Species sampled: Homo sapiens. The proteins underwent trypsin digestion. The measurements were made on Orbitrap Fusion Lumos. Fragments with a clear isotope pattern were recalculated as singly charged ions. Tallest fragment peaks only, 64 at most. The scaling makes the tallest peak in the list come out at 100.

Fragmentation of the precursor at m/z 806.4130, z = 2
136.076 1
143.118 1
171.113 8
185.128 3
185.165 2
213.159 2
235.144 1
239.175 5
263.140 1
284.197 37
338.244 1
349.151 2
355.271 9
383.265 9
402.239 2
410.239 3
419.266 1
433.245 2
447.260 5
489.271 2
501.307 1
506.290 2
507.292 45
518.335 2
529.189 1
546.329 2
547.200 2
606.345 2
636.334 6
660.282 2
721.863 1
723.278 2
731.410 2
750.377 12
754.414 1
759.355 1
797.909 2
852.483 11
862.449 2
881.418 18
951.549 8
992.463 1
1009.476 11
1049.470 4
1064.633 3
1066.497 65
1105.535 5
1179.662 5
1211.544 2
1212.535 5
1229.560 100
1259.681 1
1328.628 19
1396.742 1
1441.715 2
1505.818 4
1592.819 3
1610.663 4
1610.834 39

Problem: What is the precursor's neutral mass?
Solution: First m/z − 1.00728, then × 2: 1610.811 Da.

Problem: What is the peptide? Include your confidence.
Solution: VALVYGQMNEPPGAR(+10.01) - high, 99%

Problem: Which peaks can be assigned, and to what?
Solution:
Imm-Y 136.08
a2 143.12
b2 171.11
y1 185.13
internal LV-CO 185.17
internal LV 213.16
internal VY-CO 235.14
internal VY 263.14
b3 284.20
internal YGQ 349.15
a4 355.27
b4 383.27
y4 410.24
internal LVYG 433.25
internal ALVY 447.26
y5 507.29
a5 518.34
b5 546.33
y6 636.33
b7 731.41
y7 750.38
b8 862.45
y8 881.42
y9 1009.48
y10-NH3 1049.47
y10 1066.50
b10 1105.54
y11-H2O 1211.54
y11-NH3 1212.54
y11 1229.56
y12 1328.63
y13 1441.72

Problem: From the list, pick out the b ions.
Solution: b2, b3, b4, b5, b7, b8 and b10.

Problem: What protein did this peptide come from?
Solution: ATP synthase F(1) complex subunit beta, mitochondrial (ATP5F1B, P06576), residues 265 to 279.